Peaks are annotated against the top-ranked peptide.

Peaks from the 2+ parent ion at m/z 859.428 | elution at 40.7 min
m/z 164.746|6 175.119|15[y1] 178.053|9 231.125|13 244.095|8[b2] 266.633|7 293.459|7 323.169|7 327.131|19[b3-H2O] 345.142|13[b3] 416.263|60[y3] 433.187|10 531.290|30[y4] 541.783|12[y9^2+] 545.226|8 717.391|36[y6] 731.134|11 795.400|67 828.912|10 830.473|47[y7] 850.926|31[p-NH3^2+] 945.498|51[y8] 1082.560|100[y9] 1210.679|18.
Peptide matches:
  ENTYKHDISVDIQR | very strong, 99%
Mods: none
Intensity explained: 71%
Backbone bonds with an ion: 9 of 13
Protein: Apolipoprotein B-100 (LOC106571178, A0A1S3M854)
Residues whose order the peaks leave open: E1-N2, Y4-K5, S9-V10, I12-Q13

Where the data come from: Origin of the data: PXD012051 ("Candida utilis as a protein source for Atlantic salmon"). Source species: Salmo salar. Digest: trypsin. The peptides were measured on Q Exactive.